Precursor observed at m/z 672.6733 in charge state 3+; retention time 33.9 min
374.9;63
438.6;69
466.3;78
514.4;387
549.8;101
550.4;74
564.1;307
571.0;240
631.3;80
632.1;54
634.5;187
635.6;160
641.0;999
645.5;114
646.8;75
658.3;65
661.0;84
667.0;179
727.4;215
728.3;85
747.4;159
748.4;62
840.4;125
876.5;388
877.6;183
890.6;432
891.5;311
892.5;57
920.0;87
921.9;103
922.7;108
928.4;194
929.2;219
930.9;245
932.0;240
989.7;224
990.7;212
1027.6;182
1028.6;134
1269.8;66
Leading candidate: (+304.21)-TNNIELHYC(+57.02)TGAYR
Certainty: 99%
Mods: a TMTpro tag on the N-terminus and carbamidomethylation on C9 | Precursor mass error: +6.2 ppm | Bonds covered: 9 of 13 | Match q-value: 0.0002 | Measured neutral mass: 2014.998 Da | Stretches of unproven order: T1-N3, C9-T10, G11-A12
Assigned peaks: y4 = 466.3 | y8 2+ = 514.4 | y5-NH3 = 550.4 | b7 2+ = 564.1 | y9 2+ = 571.0 | b3 = 634.5 | b8 2+ = 645.5 | parent-H2O 3+ = 667.0 | y6 = 727.4 | y6 13C = 728.3 | b4 = 747.4 | b4 13C = 748.4 | b12 2+ = 840.4 | b5 = 876.5 | b5 13C = 877.6 | y7 = 890.6 | y7 13C = 891.5 | b13 2+ = 921.9 | b6 = 989.7 | y8 = 1027.6 | y8 13C = 1028.6 | y10 = 1269.8

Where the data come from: The origin of the sample is Homo sapiens. Human cancer cells treated with alkynylated stereoprobes; labelled proteins enriched and analysed by multiplexed chemoproteomic LC-MS/MS on Orbitrap Fusion/Eclipse. Sample conditions: strain: Ramos; material: cells. Enzymatic digestion was performed using trypsin. The data were collected using CID fragmentation. Fragment tolerance: 0.5 m/z.